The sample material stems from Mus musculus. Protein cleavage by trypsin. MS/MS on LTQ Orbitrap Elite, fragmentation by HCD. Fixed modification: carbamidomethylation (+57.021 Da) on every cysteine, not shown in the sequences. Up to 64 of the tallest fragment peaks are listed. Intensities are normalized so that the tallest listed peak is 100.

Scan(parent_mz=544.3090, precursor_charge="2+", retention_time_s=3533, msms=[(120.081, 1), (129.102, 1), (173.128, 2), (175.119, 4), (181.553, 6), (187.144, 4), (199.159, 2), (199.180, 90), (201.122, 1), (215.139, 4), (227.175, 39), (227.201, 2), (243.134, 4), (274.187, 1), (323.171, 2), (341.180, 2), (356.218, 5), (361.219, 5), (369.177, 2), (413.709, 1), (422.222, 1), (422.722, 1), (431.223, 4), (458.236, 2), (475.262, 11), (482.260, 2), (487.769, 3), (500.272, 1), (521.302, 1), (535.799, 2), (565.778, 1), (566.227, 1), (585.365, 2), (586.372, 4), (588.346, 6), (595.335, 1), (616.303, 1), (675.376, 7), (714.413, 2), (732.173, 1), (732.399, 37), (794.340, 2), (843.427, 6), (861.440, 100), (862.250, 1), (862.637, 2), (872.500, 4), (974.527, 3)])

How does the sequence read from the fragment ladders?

Precursor at m/z 544.3090 and 2+, hence neutral mass 1086.603 Da.

y ions in order from the C-terminus, measured from water plus a proton (19.018):
y1 175.119: +156.101 = R
y2 274.187: +99.068 = V
y3 361.219: +87.032 = S
y4 475.262: +114.043 = N
y5 588.346: +113.084 = L/I
y6 675.376: +87.030 = S
y7 732.399: +57.023 = G
y8 861.440: +129.041 = E
y9 974.527: +113.087 = L/I
Last y ion to whole peptide (MH+): 113.08 = L/I

Take a proton (1.007) as the start and read the b series from the N-terminus:
b2 227.175: +226.168 = maybe L/I + L/I
b3 356.218: +129.043 = E
b5 500.272: +144.054 = maybe G + S; order not shown

So the match is LIEGSINSVR, and its mass works out to 1086.603 Da. Caveat: nothing in these steps tells L from I.

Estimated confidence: 99%
Interpreted peaks: internal SI-CO = 173.128, y1 = 175.119, a2 = 199.180, internal SI = 201.122, internal IE-CO = 215.139, b2 = 227.175, internal IE = 243.134, y2 = 274.187, b3 = 356.218, y3 = 361.219, y8-H2O++ = 422.222, y8-H2O++ isotope = 422.722, y8++ = 431.223, y4-NH3 = 458.236, y4 = 475.262, b5-H2O = 482.260, y9++ = 487.769, b5 = 500.272, precursor-NH3++ = 535.799, y5 = 588.346, y6 = 675.376, y7 = 732.399, y8-H2O = 843.427, y8 = 861.440, y9 = 974.527